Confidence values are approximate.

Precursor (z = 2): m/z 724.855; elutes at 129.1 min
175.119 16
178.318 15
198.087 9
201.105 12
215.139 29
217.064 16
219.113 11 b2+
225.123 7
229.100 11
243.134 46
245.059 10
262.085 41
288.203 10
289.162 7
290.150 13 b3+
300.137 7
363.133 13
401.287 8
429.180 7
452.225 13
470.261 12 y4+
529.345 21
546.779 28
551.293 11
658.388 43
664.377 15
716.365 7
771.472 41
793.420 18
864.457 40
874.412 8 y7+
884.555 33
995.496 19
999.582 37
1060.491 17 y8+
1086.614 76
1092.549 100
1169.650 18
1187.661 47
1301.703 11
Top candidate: AFAVWMSWPEPK - 90%
Formula: C71H97N15O16S | Backbone bonds with an ion: 5 of 11 | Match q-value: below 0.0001 | Precursor neutral mass: 1447.695 Da
Likely also present: M(ox)NTSDLLEQLLR [z=2] - 175.119 is y1+; 262.085 is b2+; 288.203 is y2+; 363.133 is b3+; 401.287 is y3+; 529.345 is y4+; 658.388 is y5+; 771.472 is y6+; 884.555 is y7+; 999.582 is y8+; 1086.614 is y9+; 1187.661 is y10+; 1301.703 is y11+

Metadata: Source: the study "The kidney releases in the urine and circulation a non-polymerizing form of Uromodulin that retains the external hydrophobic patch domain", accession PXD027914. Experimental condition: organism: Homo sapiens; method: Orbitrap Fusion Lumos, trypsin digest, EThcD. Digestion was done with trypsin. Fragmentation technique: HCD.